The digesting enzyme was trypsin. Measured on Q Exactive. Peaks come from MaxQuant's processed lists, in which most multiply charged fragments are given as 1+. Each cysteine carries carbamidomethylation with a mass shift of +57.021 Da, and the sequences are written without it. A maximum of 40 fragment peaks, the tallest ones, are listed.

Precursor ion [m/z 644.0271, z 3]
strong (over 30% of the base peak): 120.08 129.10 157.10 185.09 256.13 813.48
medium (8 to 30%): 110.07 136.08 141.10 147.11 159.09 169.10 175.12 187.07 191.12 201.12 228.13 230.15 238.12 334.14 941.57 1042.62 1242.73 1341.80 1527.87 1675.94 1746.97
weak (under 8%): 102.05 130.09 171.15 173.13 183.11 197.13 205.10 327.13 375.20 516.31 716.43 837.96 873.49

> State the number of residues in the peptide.
Residues: 18.

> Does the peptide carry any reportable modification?
Negative.

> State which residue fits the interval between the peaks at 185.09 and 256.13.
Subtraction gives 71.04, which matches the residue mass of alanine (A) (71.04).

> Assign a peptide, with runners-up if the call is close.
SPAFGEVSITKPTVLIDR, probability 0.99

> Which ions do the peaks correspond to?
102.05 = immonium E, 120.08 = immonium F, 141.10 = internal-PA-CO, 157.10 = a2, 169.10 = internal-PA, 173.13 = internal-SI-CO, 175.12 = y1, 183.11 = internal-SI-H2O, 185.09 = b2, 187.07 = internal-GE, 201.12 = internal-SI, 205.10 = internal-FG, 228.13 = a3, 230.15 = internal-TK, 238.12 = b3-H2O, 256.13 = b3, 334.14 = internal-FGE, 516.31 = y4, 716.43 = y6, 813.48 = y7, 837.96 = y15++, 873.49 = y16++, 941.57 = y8, 1042.62 = y9, 1242.73 = y11, 1341.80 = y12, 1527.87 = y14

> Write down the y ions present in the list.
y1, y4, y6, y7, y8, y9, y11, y12, y14, y15 and y16.